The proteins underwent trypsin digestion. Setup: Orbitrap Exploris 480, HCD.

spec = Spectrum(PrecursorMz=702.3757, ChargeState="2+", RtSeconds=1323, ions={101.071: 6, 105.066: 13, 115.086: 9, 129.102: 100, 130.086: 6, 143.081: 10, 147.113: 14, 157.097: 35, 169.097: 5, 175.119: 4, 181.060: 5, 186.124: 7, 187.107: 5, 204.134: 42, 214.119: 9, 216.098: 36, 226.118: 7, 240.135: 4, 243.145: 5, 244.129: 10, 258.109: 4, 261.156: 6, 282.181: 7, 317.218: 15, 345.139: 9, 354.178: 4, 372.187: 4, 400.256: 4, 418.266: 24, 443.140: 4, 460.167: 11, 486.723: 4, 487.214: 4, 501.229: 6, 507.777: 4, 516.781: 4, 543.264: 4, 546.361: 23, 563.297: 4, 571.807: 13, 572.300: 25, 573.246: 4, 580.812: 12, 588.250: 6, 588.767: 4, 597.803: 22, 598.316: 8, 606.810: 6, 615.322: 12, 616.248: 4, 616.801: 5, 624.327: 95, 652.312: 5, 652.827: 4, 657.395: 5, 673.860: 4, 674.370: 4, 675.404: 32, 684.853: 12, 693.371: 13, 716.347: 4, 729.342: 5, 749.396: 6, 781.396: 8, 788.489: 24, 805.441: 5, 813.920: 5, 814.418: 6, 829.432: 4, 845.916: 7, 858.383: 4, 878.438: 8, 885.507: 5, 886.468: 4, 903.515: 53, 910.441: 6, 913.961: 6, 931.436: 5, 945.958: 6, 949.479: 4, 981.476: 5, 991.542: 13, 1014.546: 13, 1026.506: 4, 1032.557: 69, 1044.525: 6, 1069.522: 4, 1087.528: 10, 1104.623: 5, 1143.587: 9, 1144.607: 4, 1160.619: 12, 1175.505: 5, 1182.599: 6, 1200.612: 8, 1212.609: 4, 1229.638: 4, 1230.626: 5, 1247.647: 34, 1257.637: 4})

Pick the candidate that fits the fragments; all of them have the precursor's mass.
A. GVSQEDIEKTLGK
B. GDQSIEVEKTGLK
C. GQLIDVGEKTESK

GVSQEDIEKTLGK, candidate A.

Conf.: confident
Fragment ions: 129.10 = a2, 624.33 = y11^2, 1032.56 = y9, 903.52 = y8, 204.13 = y2, 216.10 = int(SQ), 157.10 = b2, 1247.65 = y11, 675.40 = y6, 572.30 = y10-NH3^2, 788.49 = y7, 418.27 = y4, 546.36 = y5, 317.22 = y3, 147.11 = y1, 693.37 = prec-H2O^2, 1014.55 = y9-H2O, 571.81 = y10-H2O^2, 1160.62 = y10, 580.81 = y10^2, 615.32 = y11-H2O^2, 460.17 = int(SQED), 1087.53 = b10, 244.13 = b3, 345.14 = int(SQE), 1143.59 = y10-NH3, 1200.61 = b11, 226.12 = b3-H2O, 186.12 = y2-H2O, 130.09 = y1-NH3, 101.07 = imm Q, 1182.60 = b11-H2O, 501.23 = b5, 657.40 = y6-H2O, 187.11 = y2-NH3, 729.34 = b7, 1230.63 = y11-NH3, 885.51 = y8-H2O, 516.78 = y9^2, 673.86 = y12^2, 858.38 = b8, 354.18 = b4-H2O, 1069.52 = b10-H2O, 400.26 = y4-H2O, 372.19 = b4, 1257.64 = b12, 507.78 = y9-H2O^2, 1229.64 = y11-H2O, 258.11 = int(QE)